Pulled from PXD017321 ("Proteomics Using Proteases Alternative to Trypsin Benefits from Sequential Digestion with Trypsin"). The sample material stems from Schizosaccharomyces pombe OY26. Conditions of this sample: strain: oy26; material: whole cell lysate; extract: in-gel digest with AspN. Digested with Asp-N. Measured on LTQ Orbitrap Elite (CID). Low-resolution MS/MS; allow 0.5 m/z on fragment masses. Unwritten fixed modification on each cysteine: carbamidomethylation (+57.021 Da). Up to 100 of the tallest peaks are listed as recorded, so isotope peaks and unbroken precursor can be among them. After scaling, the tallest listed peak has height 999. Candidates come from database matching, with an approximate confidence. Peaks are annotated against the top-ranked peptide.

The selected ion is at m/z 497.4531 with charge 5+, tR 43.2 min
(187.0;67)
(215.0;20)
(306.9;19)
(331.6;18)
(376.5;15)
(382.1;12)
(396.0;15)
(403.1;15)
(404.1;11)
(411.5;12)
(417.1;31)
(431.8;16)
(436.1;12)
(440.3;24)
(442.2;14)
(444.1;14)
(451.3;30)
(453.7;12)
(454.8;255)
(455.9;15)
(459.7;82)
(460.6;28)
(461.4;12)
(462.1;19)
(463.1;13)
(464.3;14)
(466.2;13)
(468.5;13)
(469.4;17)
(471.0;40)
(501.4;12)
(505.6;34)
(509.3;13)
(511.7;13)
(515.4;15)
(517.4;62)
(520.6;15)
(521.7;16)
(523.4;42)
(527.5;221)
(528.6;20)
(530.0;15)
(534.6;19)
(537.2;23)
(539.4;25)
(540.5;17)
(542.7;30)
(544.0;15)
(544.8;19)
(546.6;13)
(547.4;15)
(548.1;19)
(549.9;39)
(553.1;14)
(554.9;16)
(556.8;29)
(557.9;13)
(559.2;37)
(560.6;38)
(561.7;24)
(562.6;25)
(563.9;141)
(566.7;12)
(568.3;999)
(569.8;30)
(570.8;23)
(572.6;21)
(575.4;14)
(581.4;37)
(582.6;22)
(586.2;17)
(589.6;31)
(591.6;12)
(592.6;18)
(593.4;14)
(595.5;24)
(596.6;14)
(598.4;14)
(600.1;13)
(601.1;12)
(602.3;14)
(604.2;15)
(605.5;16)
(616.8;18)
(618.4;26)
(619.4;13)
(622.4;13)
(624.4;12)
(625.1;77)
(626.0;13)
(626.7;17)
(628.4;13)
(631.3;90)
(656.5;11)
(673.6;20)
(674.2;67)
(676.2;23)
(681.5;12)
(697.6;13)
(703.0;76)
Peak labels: 459.7: y7^2+, 454.8: y11^3+, 631.3: y16^3+, 618.4: b11^2+
Peptide call: DVYSKQRSSAISQDKERGWSR (99%)
Chemical formula: C104H167N35O36
Error: -0.9 ppm
Cleavages seen: 4 of 20
Organism: Schizosaccharomyces pombe
Order not shown by the fragments: D1-K5, Q6-A10, S12-D14, K15-R21